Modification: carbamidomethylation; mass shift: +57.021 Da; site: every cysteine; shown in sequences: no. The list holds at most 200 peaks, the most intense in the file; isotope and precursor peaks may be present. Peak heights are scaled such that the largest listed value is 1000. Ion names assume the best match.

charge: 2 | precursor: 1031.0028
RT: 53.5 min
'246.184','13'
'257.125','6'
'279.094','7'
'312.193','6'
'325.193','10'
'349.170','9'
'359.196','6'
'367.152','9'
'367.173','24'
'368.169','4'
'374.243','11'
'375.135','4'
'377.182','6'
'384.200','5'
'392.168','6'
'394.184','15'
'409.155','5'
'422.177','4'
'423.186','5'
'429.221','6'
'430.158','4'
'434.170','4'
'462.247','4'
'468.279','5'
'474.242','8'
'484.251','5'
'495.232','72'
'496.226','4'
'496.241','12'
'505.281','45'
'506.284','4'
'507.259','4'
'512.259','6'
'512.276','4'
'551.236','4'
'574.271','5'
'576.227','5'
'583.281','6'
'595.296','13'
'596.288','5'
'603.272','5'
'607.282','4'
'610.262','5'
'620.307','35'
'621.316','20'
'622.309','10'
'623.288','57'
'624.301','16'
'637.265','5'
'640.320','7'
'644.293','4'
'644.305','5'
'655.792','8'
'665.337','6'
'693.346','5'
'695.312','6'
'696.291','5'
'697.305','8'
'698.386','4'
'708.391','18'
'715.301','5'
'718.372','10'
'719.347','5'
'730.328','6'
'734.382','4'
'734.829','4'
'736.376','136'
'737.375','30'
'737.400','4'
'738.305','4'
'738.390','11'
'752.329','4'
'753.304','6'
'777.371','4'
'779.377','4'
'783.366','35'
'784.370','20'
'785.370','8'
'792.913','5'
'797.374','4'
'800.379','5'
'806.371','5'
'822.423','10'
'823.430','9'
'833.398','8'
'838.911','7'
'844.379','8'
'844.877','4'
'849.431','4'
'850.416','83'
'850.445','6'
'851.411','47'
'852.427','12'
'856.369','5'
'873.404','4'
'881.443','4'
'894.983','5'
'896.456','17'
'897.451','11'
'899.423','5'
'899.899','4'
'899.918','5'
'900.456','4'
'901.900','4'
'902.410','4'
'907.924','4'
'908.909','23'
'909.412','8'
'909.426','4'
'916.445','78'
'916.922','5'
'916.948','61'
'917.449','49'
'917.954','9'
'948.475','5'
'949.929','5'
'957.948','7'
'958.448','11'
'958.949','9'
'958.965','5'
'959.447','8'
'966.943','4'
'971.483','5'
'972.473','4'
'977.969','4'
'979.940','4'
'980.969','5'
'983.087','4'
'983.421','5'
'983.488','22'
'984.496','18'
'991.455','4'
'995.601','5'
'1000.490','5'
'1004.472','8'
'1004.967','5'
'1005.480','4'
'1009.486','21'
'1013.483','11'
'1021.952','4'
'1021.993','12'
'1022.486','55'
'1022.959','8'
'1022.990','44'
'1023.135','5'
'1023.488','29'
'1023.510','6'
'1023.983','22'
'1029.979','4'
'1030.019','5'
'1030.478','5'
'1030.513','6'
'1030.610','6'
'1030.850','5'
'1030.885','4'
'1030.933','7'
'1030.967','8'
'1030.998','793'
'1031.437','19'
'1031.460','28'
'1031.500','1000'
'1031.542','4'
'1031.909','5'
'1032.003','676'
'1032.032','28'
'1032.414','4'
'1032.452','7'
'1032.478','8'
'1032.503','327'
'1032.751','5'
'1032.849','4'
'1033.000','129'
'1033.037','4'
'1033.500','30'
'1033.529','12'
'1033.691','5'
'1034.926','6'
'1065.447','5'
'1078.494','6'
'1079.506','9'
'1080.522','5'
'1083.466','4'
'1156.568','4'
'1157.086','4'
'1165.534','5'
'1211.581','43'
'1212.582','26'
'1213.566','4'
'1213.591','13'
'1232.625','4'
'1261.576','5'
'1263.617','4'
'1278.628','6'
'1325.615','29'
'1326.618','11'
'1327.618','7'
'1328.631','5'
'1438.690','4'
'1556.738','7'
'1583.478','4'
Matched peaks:
y2	246.18
y3	374.24
y4	505.28
y5	620.31
y6	783.37
y7	896.46
y8	983.49
y10	1211.58
y11	1325.62
y12	1438.69
y15++	916.45
b3	367.17
b4	495.23
b5	623.29
b6	736.38
b7	850.42
b8++	474.24
b9	1078.49
b10	1165.53
b10++	583.28
b11	1278.63
b13	1556.74
b14++	844.38
b16++	957.95
y5-NH3	603.27
y14-H2O++	838.91
y15-NH3++	907.92
y16-H2O++	971.48
b6-H2O	718.37
b6-NH3	719.35
b7-NH3	833.40
b10-H2O++	574.27
b15-H2O++	899.42
b15-NH3++	899.90
a5	595.30
a7	822.42
precursor-H2O++	1021.99
precursor-NH3++	1022.49
precursor++	1031.00
QQ internal	257.13
DMQ internal	375.14
QHQ internal	394.18
PMSI internal	429.22
QQIN internal	484.25
y4 isotope	506.28
b6 isotope	737.38
y6 isotope	784.37
y6 2nd isotope	785.37
a7 isotope	823.43
b14++ isotope	844.88
b7 isotope	851.41
b15-H2O++ isotope	899.92
y15++ isotope	916.95
y15++ 2nd isotope	917.45
y15++ 3rd isotope	917.95
b16++ isotope	958.45
b16++ 2nd isotope	958.95
b16++ 3rd isotope	959.45
y8 isotope	984.50
precursor-NH3++ isotope	1022.99
precursor-NH3++ 2nd isotope	1023.49
precursor-NH3++ 3rd isotope	1023.98
precursor++ isotope	1031.50
precursor++ 2nd isotope	1032.00
y10 isotope	1212.58
y10 2nd isotope	1213.59
y11 isotope	1326.62
y11 2nd isotope	1327.62
y11 3rd isotope	1328.63
Possible identities:
1. TQHQQINPMSIYDMQVK (prob. 0.50)
2. TQHQQINPMSLYDMQVK (prob. 0.50)

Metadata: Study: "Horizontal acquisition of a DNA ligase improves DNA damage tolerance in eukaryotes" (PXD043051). Sample source (organism): Adineta vaga. Proteins were subjected to digestion with trypsin. Data were collected on timsTOF Pro.